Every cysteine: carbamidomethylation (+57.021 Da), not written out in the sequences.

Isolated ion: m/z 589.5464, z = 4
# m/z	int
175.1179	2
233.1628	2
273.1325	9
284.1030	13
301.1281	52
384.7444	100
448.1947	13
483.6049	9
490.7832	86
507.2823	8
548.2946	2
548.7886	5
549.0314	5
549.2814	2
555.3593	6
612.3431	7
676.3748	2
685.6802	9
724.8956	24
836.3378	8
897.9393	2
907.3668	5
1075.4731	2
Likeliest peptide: YHFLCDAPQKDPDGRPAVIR [0.99]
Matched intensity: 92% | Backbone bonds with an ion: 12 of 19 | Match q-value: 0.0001 | Source protein: DNA topoisomerase 1 (topA, Q88KZ9) | Location: 814-833 | Taxon: Pseudomonas putida | Precursor neutral mass: 2354.156 Da | Stretches of unproven order: Y1-H2, C5-D6, P12-D13, G14-R15, P16-I19
Peak labels: 175.1179 = y1+ +R | 555.3593 = y5+ | 384.7444 = y7++ +GR | 490.7832 = y9++ +PD | 548.2946 = y10++ +D | 612.3431 = y11++ +K | 676.3748 = y12++ +Q | 724.8956 = y13++ +P | 483.6049 = y13+++ | 507.2823 = y14+++ +A | 897.9393 = y16++ +CD | 685.6802 = y18+++ +FL | 301.1281 = b2+ +YH | 448.1947 = b3+ +F | 836.3378 = b6+ +LCD | 907.3668 = b7+ +A | 273.1325 = a2+

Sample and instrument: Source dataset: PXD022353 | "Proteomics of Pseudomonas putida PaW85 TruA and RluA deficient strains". The origin of the sample is Pseudomonas putida KT2440. Recorded for this sample: strain: PaW85 (KT2440 isogenic); material: whole cells; genotype: truA deletion; medium: M9 glucose + casamino acids; time: mid-log phase. enzyme=trypsin. Run on LTQ Orbitrap XL.